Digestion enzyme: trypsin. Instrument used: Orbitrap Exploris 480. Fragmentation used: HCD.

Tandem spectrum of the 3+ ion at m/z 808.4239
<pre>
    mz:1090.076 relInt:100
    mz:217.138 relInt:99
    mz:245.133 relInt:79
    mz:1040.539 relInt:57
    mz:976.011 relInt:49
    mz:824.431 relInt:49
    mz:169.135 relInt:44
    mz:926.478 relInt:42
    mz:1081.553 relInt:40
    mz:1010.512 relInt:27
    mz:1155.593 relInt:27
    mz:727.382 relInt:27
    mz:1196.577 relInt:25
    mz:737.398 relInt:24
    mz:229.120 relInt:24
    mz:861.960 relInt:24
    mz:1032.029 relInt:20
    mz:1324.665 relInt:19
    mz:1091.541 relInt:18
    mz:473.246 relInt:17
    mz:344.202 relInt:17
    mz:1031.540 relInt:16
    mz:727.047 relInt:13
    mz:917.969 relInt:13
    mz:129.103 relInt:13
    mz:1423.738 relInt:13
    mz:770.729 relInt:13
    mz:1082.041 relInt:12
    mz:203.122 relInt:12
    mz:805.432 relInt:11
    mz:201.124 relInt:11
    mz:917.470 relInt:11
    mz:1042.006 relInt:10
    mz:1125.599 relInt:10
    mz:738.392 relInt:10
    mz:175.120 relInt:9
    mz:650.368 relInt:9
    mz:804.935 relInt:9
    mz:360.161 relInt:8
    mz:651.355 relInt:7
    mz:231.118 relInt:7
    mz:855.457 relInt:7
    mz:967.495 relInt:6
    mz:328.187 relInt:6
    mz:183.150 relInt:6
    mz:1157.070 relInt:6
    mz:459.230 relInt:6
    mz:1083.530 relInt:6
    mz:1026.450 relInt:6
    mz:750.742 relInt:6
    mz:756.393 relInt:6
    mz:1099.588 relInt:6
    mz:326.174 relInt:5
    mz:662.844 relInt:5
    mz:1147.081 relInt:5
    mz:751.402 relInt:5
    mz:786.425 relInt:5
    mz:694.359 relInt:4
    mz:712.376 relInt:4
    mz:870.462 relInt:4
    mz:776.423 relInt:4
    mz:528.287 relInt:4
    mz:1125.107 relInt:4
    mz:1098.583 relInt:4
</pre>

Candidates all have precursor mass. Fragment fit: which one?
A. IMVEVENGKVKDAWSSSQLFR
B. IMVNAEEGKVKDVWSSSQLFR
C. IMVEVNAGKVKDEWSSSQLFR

Answer: A (IMVEVENGKVKDAWSSSQLFR).

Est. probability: 99%
Interpreted peaks: 1090.076 (y19^2) | 217.138 (a2) | 245.133 (b2) | 1040.539 (y18^2) | 976.011 (y17^2) | 824.431 (y7) | 926.478 (y16^2) | 1081.553 (y9) | 1010.512 (y8) | 1155.593 (y20^2) | 727.382 (y19^3 13C) | 1196.577 (y10) | 737.398 (y6) | 229.120 (int(VE)) | 861.960 (y15^2) | 1032.029 (y18-17^2) | 1324.665 (y11) | 473.246 (b4) | 344.202 (b3) | 727.047 (y19^3) | 917.969 (y16-17^2) | 1423.738 (y12) | 770.729 (y20^3) | 203.122 (int(MV-28)) | 805.432 (y14^2 13C) | 201.124 (int(VE-28)) | 917.470 (y16-18^2) | 175.120 (y1) | 650.368 (y5) | 804.935 (y14^2) | 360.161 (int(MVE)) | 231.118 (int(MV)) | 967.495 (y17-17^2) | 328.187 (int(VEV)) | 459.230 (int(MVEV)) | 1099.588 (b10) | 662.844 (y11^2) | 1147.081 (y20-17^2) | 712.376 (y12^2) | 776.423 (y13^2)